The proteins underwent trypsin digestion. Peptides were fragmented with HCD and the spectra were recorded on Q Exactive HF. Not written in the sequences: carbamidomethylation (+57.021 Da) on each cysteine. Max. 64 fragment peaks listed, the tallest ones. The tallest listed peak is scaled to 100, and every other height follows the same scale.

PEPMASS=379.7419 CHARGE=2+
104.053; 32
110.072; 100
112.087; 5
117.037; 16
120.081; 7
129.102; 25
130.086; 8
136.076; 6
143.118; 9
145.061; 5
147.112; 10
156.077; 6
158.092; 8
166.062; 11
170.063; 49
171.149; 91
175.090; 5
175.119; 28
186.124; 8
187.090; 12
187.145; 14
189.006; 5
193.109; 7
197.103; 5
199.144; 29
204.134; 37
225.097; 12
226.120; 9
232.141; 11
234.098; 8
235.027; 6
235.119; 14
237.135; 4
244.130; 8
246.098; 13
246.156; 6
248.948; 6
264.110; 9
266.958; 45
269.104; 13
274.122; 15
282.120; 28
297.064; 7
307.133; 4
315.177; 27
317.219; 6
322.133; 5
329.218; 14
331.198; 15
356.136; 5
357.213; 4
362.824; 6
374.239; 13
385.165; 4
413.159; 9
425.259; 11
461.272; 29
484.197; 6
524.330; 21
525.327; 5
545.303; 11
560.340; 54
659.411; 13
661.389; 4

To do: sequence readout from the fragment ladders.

The 2+ precursor at m/z 379.7419 corresponds to a neutral mass of 757.469 Da.

Starting from water plus a proton (19.018), the y series reads from the C-terminus:
y1 147.112: +128.094 = K
y2 204.134: +57.022 = G
y3 317.219: +113.085 = L/I
y4 374.239: +57.020 = G
y5 461.272: +87.033 = S
y6 560.340: +99.068 = V
y7 659.411: +99.071 = V
Last y -> MH+ (whole peptide): 99.07 = V

The match is the peptide VVVSGIGK. Its calculated mass is 757.470 Da. The mass differences alone cannot distinguish L from I.

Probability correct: 99%
Fragment ions: 129.102 -> y1-H2O, 130.086 -> y1-NH3, 147.112 -> y1, 171.149 -> a2, 186.124 -> y2-H2O, 199.144 -> b2, 204.134 -> y2, 226.120 -> internal VSG-H2O, 244.130 -> internal VSG, 317.219 -> y3, 357.213 -> y4-NH3, 374.239 -> y4, 461.272 -> y5, 560.340 -> y6, 659.411 -> y7